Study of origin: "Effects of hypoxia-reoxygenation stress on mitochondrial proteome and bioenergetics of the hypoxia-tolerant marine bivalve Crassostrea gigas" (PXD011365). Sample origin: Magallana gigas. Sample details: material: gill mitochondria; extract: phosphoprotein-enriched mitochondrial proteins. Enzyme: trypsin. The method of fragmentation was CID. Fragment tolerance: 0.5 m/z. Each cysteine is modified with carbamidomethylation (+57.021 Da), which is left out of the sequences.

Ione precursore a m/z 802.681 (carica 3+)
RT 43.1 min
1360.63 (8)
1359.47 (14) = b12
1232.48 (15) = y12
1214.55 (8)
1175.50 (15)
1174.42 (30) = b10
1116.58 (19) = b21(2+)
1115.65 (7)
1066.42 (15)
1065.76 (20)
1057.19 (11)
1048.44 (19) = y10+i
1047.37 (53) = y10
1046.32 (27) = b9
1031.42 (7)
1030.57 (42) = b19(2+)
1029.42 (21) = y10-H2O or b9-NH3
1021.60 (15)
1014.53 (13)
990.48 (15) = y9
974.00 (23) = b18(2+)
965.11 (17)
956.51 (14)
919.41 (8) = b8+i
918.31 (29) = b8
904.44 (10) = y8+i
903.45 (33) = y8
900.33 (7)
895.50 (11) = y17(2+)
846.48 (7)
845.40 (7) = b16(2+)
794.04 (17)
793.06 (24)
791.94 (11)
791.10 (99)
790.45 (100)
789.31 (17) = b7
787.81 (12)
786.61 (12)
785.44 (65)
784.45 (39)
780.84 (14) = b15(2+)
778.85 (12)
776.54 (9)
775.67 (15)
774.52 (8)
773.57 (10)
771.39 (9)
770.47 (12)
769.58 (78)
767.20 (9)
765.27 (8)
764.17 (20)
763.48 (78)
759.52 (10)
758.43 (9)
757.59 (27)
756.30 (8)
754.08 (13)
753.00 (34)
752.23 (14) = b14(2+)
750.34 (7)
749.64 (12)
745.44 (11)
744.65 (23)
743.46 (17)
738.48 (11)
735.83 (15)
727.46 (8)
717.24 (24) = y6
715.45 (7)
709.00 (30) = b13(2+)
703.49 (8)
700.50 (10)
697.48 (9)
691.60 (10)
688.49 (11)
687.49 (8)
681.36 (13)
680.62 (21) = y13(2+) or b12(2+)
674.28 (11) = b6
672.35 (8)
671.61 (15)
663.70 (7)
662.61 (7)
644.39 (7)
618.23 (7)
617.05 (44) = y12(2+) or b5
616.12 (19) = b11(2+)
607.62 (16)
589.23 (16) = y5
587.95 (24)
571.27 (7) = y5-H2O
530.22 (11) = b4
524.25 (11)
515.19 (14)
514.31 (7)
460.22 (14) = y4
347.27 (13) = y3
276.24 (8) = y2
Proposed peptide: (+42.01)-SDRESGDEQQGQGSGEQELATR
Confidence in the match: 99%
Monoisotopic mass: 2405.0327 Da; Share of listed intensity explained: 35%; Protein: Transcriptional activator protein Pur-alpha (CGI_10018991, K1RWS2); Precursor neutral mass: 2405.021 Da